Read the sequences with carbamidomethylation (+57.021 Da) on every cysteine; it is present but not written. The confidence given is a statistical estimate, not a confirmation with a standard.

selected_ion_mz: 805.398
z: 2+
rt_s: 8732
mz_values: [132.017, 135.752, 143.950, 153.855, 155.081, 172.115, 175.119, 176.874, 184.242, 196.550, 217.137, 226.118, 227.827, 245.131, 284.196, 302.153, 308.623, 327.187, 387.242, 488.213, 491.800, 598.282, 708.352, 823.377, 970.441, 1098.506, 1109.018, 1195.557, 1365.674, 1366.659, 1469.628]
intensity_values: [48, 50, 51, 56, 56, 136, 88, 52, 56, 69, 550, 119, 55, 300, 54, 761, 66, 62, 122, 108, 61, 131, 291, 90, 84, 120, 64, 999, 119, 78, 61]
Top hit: MIGLPGAFDMMLTGR
Est. probability: 0.99
Modifications: none | Formula: C70H116N18O19S3 | Calculated monoisotopic mass: 1608.7826 Da | Intensity explained: 78% | Bonds covered: 8 of 14
Annotation:
y1 +R: 175.119
y6: 708.352
y7 +D: 823.377
y8 +F: 970.441
y10 +GA: 1098.506
y11 +P: 1195.557
y11++: 598.282
y13 +GL: 1365.674
b2 +MI: 245.131
b3 +G: 302.153
a2: 217.137
internal PG: 155.081
internal PGA: 226.118
internal IGL: 284.196
internal PGAFD: 488.213

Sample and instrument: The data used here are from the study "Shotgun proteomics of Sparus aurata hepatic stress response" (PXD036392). The sample originates from Sparus aurata. Sample conditions: material: liver; trial: overcrowding; time: 54 days. Digestion of the proteins employed trypsin. Analysis was carried out on Q Exactive.